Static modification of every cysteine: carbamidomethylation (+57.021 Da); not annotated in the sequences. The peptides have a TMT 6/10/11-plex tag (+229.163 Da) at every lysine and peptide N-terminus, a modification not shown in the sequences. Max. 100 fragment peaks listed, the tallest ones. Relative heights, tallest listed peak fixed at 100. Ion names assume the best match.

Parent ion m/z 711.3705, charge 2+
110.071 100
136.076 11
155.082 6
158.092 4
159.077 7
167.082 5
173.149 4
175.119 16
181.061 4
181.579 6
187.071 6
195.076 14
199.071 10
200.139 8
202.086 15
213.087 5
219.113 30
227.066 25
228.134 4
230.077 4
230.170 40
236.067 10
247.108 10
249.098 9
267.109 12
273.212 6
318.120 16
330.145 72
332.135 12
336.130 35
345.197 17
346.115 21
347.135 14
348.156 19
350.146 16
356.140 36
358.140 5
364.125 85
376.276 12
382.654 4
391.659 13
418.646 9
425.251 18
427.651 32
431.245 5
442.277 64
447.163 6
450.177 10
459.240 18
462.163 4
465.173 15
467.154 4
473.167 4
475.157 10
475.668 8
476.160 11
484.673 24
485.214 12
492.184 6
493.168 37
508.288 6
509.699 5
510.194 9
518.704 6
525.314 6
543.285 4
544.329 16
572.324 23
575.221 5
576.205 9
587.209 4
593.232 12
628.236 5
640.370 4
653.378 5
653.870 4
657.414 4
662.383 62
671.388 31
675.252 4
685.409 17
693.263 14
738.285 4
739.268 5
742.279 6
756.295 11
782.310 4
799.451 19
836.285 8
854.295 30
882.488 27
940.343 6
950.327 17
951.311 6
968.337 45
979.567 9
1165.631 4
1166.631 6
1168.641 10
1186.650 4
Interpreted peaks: 442.277 y4, 662.383 prec-H3PO4 2+, 230.170 intact tag, 882.488 b6-H3PO4, 572.324 b3, 799.451 b5, 425.251 y4-NH3, 459.240 b2, 345.197 b1, 685.409 b4, 175.119 y1, 544.329 a3, 979.567 y9-H3PO4, 525.314 y5-H3PO4, 431.245 a2, 657.414 a4, 158.092 y1-NH3
Best hit: DNLLNT(ph)PGIR
Confidence: almost certain
PTMs: phosphorylation on T6
Monoisotopic mass: 1420.7278 Da
Precursor error: -1.0 ppm
Cleavages seen: 7 of 9
Protein's organism: Plasmodium falciparum
Neutral mass: 1420.726 Da

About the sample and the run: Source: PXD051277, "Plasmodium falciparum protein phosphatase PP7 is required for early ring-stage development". The sample is from Plasmodium falciparum 3D7. Experimental condition: strain: 3D7 DiCre PP7-HA:loxP; material: schizonts (saponin-lysed parasite pellet); medium: RPMI 1640 with Albumax II in human erythrocytes; extract: SMOAC phosphopeptide enrichment, basic reversed-phase fractionation; tmt channels: vehicle (DMSO) vs rapamycin-induced PP7 disruption, 5 each; fraction: fraction 4. The digest was prepared with trypsin. Instrument = Orbitrap Eclipse; fragmentation = HCD.